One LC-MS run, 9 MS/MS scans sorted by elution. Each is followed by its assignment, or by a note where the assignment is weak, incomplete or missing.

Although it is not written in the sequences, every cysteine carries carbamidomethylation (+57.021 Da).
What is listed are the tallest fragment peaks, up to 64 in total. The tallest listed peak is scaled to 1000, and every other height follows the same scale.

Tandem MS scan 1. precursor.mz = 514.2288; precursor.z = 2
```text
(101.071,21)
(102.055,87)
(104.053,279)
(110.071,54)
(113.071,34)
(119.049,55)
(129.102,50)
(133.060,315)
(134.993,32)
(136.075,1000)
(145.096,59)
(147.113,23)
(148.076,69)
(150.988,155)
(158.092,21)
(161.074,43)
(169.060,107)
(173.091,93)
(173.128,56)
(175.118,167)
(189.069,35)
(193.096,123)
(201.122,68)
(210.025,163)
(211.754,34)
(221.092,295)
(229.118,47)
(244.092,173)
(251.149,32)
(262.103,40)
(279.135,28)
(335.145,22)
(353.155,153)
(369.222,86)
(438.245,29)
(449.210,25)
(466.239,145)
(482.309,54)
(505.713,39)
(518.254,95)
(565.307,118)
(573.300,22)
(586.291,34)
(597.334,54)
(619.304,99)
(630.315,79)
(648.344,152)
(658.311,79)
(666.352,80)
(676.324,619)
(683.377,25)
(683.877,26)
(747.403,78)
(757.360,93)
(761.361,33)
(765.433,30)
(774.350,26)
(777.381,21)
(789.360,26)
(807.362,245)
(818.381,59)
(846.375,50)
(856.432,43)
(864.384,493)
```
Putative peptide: YGMGTS[Formyl]VER
P(correct): 85%
Chemical formula: C42H66N12O16S | Observed mass: 1026.443 Da | Stretches of unproven order: S6-E8
Explained peaks:
  136.08 imm. Y
  676.32 y6
  864.38 y8
  221.09 b2
  104.05 imm. M
  807.36 y7
  175.12 y1
  193.10 a2
  619.30 y5
  518.25 y4
  102.06 imm. E
  658.31 y6-H2O
  201.12 int(VE-CO)
  846.38 y8-H2O
  229.12 int(VE)
  161.07 int(GM-CO)
  505.71 parent-NH3(2+)
  189.07 int(GM)
  789.36 y7-H2O
  158.09 y1-NH3

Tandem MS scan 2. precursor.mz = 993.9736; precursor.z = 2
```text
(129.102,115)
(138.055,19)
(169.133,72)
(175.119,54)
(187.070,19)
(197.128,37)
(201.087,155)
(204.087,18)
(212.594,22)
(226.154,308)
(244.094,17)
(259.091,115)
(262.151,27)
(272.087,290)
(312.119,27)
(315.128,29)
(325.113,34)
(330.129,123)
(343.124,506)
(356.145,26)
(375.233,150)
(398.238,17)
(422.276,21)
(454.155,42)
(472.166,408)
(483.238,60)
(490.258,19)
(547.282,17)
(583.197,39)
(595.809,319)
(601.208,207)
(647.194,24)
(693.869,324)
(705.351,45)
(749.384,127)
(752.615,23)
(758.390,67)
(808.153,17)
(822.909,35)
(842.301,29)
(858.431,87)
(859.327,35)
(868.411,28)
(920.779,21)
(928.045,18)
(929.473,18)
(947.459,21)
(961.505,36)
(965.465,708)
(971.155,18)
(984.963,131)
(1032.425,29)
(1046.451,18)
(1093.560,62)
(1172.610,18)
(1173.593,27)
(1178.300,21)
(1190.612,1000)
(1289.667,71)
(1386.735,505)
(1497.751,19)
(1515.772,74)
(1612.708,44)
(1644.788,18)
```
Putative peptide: [Formyl]-GGEAEEPVPKPYSQDLSR
P(correct): 90%
Chemical formula: C85H131N23O32 | Observed mass: 1985.933 Da | Stretches of unproven order: G1-E3, P7-V8, S13-Q14
Explained peaks:
  1190.61 y10
  965.47 y8
  343.12 b4
  1386.74 y12
  472.17 b5
  693.87 y12(2+)
  595.81 y10(2+)
  226.15 int(PK)
  272.09 b3
  601.21 b6
  201.09 int(EA)
  375.23 y3
  984.96 parent-H2O(2+)
  749.38 y13-H2O(2+)
  330.13 int(EAE)
  259.09 int(EE)
  858.43 y15(2+)
  1515.77 y13
  169.13 int(PV-CO)
  758.39 y13(2+)
  1093.56 y9
  175.12 y1
  705.35 y6
  1612.71 b15
  454.16 b5-H2O
  583.20 b6-H2O
  197.13 int(PV)
  822.91 y14(2+)
  325.11 b4-H2O
  315.13 a4
  868.41 y7
  312.12 int(EAE-H2O)
  1173.59 y10-NH3
  262.15 y2
  356.15 int(EEP)
  947.46 y8-H2O
  422.28 int(PVPK)
  187.07 int(GE)
  490.26 y4
  1497.75 y13-H2O
  1172.61 y10-H2O
  547.28 y9(2+)
  244.09 a3

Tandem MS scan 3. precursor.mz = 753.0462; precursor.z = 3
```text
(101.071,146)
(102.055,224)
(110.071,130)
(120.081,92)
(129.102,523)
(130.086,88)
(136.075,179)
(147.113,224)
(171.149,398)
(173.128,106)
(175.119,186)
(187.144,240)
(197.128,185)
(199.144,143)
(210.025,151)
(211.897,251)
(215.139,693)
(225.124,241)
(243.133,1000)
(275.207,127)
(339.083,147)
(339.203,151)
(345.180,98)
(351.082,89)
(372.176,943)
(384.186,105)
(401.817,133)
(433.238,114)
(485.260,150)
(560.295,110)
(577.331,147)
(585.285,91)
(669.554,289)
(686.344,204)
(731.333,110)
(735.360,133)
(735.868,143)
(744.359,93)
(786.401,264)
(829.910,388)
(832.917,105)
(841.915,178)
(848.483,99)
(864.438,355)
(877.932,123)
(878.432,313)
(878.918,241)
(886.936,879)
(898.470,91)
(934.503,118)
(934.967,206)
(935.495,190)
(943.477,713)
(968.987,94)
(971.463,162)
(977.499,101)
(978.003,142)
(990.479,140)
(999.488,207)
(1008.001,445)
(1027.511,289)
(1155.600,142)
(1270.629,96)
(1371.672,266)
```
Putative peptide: [Formyl]-TIELNSTVTDKYSAESSQKK
P(correct): 65%
Next best: T[Formyl]IELNSTVTDKYSAESSQKK, probability 20%
Observed mass: 2256.117 Da
Explained peaks for the leading candidate:
  243.13 b2
  372.18 b3
  886.94 y16(2+)
  943.48 y17(2+)
  215.14 a2
  129.10 y1-H2O
  1008.00 y18(2+)
  829.91 y15(2+)
  864.44 y8
  878.43 y16-NH3(2+)
  1027.51 y9
  1371.67 y12
  786.40 y14(2+)
  225.12 b2-H2O
  147.11 y1
  102.06 a1
  999.49 y18-NH3(2+)
  934.97 y17-NH3(2+)
  136.08 imm. Y
  485.26 b4
  577.33 y5
  101.07 imm. Q
  735.87 y13(2+)
  1155.60 y10
  275.21 y2
  877.93 y16-H2O(2+)
  345.18 y6-NH3(2+)
  1270.63 y11
  130.09 y1-NH3

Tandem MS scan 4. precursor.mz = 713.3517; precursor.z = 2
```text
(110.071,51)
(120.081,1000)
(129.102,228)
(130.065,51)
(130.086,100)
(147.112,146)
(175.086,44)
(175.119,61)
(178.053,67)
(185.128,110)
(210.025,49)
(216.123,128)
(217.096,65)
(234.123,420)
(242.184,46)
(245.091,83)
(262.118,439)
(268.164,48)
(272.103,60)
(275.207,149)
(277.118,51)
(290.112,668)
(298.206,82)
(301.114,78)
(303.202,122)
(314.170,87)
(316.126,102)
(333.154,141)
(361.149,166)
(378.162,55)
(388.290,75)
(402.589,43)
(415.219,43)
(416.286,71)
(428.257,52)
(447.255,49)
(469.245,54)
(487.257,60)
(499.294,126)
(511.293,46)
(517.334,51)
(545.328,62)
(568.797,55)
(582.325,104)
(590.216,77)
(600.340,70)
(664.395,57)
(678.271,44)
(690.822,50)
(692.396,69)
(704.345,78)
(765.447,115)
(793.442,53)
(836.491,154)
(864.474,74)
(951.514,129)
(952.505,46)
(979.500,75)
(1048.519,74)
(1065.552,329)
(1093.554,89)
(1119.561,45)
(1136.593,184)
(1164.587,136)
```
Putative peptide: no peptide assigned
Observed mass: 1424.689 Da

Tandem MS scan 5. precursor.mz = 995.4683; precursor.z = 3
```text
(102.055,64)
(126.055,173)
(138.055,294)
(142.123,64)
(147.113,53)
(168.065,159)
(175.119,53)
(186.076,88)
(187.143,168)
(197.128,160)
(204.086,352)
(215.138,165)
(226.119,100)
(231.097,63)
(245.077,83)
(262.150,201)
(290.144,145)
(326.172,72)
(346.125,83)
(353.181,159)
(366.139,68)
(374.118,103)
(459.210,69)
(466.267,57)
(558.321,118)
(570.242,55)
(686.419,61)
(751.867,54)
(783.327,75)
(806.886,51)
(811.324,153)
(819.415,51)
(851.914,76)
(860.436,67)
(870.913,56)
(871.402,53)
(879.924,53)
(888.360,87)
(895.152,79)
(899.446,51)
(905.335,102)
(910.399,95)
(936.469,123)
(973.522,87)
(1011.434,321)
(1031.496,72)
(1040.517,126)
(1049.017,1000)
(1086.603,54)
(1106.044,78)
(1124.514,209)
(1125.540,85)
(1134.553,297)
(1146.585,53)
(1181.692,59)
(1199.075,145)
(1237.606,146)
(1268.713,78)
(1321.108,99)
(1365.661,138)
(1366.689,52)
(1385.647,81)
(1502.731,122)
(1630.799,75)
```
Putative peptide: LTEDEEGNPQLQQHQLITVTMS[Formyl]SDSR
P(correct): 25%
Next best: LTEDEEGNPQLQQHQLITVTMSS[Formyl]DSR, probability 25%; LTEDEEGNPQLQQHQLITVTMSSDS[Formyl]R, probability 20%; LTEDEEGNPQLQQHQLITVT[Formyl]MSSDSR, probability 15%
Observed mass: 2983.383 Da
Explained peaks for the leading candidate:
  1049.02 y18(2+)
  1011.43 y9
  1134.55 y20(2+)
  1124.51 y10
  262.15 y2
  187.14 a2
  215.14 b2
  197.13 b2-H2O
  811.32 y7
  1237.61 y11
  1199.08 y21(2+)
  1365.66 y12
  1040.52 y18-NH3(2+)
  936.47 y16(2+)
  1502.73 y13
  374.12 int(EDE)
  226.12 int(PQ)
  1321.11 y23(2+)
  910.40 y8
  888.36 b8
  1125.54 y20-H2O(2+)
  346.13 int(TED)
  245.08 int(ED)
  1385.65 y24(2+)
  1106.04 y19(2+)
  1630.80 y14
  326.17 b3-H2O
  459.21 b4
  102.06 imm. E
  231.10 int(TE)
  870.91 y15-H2O(2+)
  570.24 b5-H2O
  751.87 y13(2+)
  879.92 y15(2+)
  175.12 y1
  871.40 y15-NH3(2+)
  806.89 y14-H2O(2+)

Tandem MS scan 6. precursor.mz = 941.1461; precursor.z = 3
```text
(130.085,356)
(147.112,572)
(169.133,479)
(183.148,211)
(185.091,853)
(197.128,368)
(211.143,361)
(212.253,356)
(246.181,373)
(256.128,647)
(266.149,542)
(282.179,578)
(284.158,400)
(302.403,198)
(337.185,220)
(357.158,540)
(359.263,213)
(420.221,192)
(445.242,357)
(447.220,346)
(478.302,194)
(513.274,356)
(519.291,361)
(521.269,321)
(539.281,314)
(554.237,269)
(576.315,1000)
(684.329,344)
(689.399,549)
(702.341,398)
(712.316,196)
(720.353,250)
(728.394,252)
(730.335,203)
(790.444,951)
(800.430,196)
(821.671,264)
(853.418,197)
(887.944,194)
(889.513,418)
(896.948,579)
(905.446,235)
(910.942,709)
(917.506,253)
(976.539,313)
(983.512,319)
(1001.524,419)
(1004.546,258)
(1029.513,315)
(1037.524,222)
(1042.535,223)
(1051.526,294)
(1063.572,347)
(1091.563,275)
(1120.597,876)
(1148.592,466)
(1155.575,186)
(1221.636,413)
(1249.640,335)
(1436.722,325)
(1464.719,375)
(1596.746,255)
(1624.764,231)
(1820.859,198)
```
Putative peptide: TTAPSVYPLAPVCGGT[Formyl]TGSSVTLGCLVK
P(correct): 25%
Next best: TTAPSVYPLAPVCGGTTGS[Formyl]SVTLGCLVK, probability 25%; TTAPSVYPLAPVCGGTT[Formyl]GSSVTLGCLVK, probability 20%; TTAPSVYPLAPVCGGTTGSS[Formyl]VTLGCLVK, probability 20%
Observed mass: 2820.416 Da
Explained peaks for the leading candidate:
  576.32 y5
  790.44 y7
  1120.60 y11
  185.09 b2-H2O
  910.94 y18(2+)
  256.13 b3-H2O
  282.18 int(PLA)
  147.11 y1
  689.40 y6
  266.15 int(PSV-H2O)
  357.16 int(PVC)
  169.13 int(PV-CO)
  1001.52 b10
  889.51 y8
  1221.64 y12
  284.16 int(PSV)
  702.34 b7-H2O
  1464.72 y15
  246.18 y2
  197.13 int(PV)
  211.14 int(PL)
  519.29 y4
  445.24 int(YPLA)
  130.09 y1-NH3
  1063.57 y10
  447.22 int(PSVY)
  983.51 b10-H2O
  539.28 b6-H2O
  976.54 y9
  1051.53 y21(2+)
  720.35 b7
  1624.76 y16
  1042.54 y21-H2O(2+)
  359.26 y3
  183.15 int(PL-CO)
  1820.86 y18
  853.42 y17-H2O(2+)
  478.30 int(PLAPV)

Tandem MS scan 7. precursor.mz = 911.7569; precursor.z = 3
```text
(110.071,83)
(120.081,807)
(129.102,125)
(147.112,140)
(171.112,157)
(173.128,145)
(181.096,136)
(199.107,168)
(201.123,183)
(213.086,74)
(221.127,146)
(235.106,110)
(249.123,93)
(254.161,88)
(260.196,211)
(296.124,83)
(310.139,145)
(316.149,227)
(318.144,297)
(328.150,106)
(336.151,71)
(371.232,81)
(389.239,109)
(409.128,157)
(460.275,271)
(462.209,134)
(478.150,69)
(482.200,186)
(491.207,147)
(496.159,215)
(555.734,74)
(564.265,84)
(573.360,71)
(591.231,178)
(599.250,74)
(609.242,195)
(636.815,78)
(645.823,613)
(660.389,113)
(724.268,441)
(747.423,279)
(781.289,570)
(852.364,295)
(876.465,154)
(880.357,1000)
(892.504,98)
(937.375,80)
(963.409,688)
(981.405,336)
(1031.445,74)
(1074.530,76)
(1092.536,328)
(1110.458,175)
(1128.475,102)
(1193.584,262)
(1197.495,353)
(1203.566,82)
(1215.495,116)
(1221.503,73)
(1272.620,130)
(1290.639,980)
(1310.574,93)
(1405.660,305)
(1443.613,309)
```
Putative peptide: CQ[Ammonia-loss]HSLDGVTFSLDPTESESSIAELK
P(correct): 75%
Observed mass: 2732.249 Da
Explained peaks:
  880.36 b8
  1290.64 y12
  120.08 imm. F
  645.82 y12(2+)
  781.29 b7
  724.27 b6
  1197.50 b11-H2O
  981.41 b9
  1092.54 y10
  1443.61 b13
  1405.66 y13
  318.14 int(TFS-H2O)
  852.36 a8
  747.42 y7
  460.28 y4
  1193.58 y11
  316.15 int(SLD)
  496.16 b4
  260.20 y2
  609.24 b5
  482.20 b9-H2O(2+)
  201.12 int(SL)
  591.23 b5-H2O
  1110.46 b10-H2O
  199.11 int(PT)
  409.13 b3
  171.11 int(PT-CO)
  876.47 y8
  491.21 b9(2+)
  221.13 int(TF-CO)
  173.13 int(SL-CO)
  310.14 int(PTE-H2O)
  147.11 y1
  181.10 int(PT-H2O)
  1272.62 y12-H2O
  129.10 y1-H2O
  1215.50 b11
  660.39 y6
  235.11 int(FS)
  389.24 y3
  328.15 int(PTE)
  1128.48 b10
  249.12 int(TF)
  1310.57 b12-H2O
  110.07 imm. H
  371.23 y3-H2O
  636.82 y12-H2O(2+)
  1074.53 y10-H2O
  213.09 int(DP)
  599.25 b11-H2O(2+)
  555.73 b10-H2O(2+)
  336.15 int(TFS)
  573.36 y5
  478.15 b4-H2O

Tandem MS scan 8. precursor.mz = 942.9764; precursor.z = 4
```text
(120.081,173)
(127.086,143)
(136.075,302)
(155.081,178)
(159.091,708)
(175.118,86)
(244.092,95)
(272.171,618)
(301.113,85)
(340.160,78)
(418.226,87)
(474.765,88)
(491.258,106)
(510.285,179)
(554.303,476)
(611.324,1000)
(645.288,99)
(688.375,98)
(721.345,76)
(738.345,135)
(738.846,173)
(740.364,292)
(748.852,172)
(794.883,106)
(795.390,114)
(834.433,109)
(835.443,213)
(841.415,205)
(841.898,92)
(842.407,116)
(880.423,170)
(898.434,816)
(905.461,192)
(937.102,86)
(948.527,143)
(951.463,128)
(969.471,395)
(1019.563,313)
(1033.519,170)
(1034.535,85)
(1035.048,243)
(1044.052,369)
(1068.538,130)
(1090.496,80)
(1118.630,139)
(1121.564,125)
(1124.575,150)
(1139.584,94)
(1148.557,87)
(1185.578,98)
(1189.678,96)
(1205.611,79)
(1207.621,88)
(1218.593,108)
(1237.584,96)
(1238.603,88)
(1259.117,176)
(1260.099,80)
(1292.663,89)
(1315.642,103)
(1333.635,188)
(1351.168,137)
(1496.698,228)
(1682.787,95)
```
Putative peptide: GPPPAATELAQN[Deamidated]GQYWPPLTHAAFIAVAGTEGPGQPR
P(correct): 90%
Chemical formula: C171H254N46O51 | Observed mass: 3767.876 Da | Stretches of unproven order: G1-P2, P3-A6, T7-E8, G13-Q14, P17-A23, P33-Q35
Explained peaks:
  611.32 y6
  898.43 y9
  159.09 imm. W
  272.17 y2
  554.30 y5
  969.47 y10
  1044.05 y21(2+)
  136.08 imm. Y
  740.36 y7
  1035.05 y21-H2O(2+)
  1496.70 b15
  841.42 y8
  905.46 b10
  1333.64 b14
  155.08 b2
  1259.12 b24(2+)
  120.08 imm. F
  880.42 y9-H2O
  1033.52 b11
  127.09 a2
  1351.17 b26(2+)
  1068.54 y11
  951.46 y10-H2O
  1121.56 y12-H2O
  842.41 y8 iso1
  834.43 b9
  491.26 b6
  1315.64 b25(2+)
  1185.58 b23(2+)
  244.09 int(QN[Deamidated])
  1682.79 b16
  1139.58 y12
  1148.56 b12
  175.12 y1
  1034.54 b11 iso1
  301.11 int(QN[Deamidated]G)
  340.16 int(GPGQ)
  721.35 b8

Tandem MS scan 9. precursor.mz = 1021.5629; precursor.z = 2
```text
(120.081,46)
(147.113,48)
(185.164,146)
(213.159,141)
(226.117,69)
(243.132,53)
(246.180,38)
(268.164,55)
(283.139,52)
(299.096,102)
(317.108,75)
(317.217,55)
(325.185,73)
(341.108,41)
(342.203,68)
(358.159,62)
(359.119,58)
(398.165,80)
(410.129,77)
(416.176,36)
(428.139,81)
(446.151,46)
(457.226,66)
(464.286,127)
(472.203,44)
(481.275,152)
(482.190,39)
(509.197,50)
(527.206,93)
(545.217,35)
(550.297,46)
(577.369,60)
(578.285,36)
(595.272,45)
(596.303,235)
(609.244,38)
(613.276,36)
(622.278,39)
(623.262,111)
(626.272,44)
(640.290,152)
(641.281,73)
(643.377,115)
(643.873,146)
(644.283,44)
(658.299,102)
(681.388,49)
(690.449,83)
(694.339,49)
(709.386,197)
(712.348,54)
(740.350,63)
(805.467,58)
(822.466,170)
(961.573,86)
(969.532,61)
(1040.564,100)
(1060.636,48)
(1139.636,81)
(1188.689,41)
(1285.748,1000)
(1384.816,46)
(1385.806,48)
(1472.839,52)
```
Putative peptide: VLEDNSVPQVK[Formyl]DIIFAVK
P(correct): 90%
Chemical formula: C93H152N22O29 | Observed mass: 2041.111 Da | Stretches of unproven order: V1-L2, N5-S6, K11-D12
Explained peaks:
  1285.75 y11
  596.30 int(PQVK[Formyl]D)
  709.39 int(PQVK[Formyl]DI)
  481.28 int(PQVK[Formyl])
  640.29 b6-H2O
  185.16 a2
  643.87 y11(2+) iso1
  213.16 b2
  464.29 y4
  643.38 y11(2+)
  658.30 b6
  299.10 int(DNS-H2O)
  961.57 y8
  690.45 y6
  317.11 int(DNS)
  641.28 b6-NH3
  325.19 int(VPQ)
  226.12 int(PQ)
  342.20 b3
  457.23 b4
  740.35 b7-NH3
  358.16 int(LED)
  577.37 y5
  359.12 int(EDN)
  317.22 y3
  243.13 int(LE)
  1385.81 y12 iso1
  147.11 y1
  1060.64 y9
  446.15 int(EDNS)
  120.08 imm. F
  1384.82 y12
  472.20 int(LEDN)
  1188.69 y10
  341.11 int(EDN-H2O)
  246.18 y2
  416.18 int(DNSV)

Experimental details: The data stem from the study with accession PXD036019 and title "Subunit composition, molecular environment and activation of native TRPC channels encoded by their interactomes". The study's record names Mus musculus and Rattus norvegicus. Brain plasma membrane-enriched fractions solubilised in ComplexioLyte CL-47 or CL-91; anti-TRPC antibody affinity purification on Dynabeads; SDS-PAGE, lanes split at 50 kDa, in-gel tryptic digest; nanoLC C18, positive-mode DDA on LTQ Orbitrap XL or Q Exactive HF-X. The sample: material: brain plasma membrane-enriched fraction; genotype: TRPC1 knockout; treatment: affinity purification with anti-TRPC1 antibodies (1A+1B); extract: solubilised in ComplexioLyte CL-91. Cleavage enzyme: trypsin.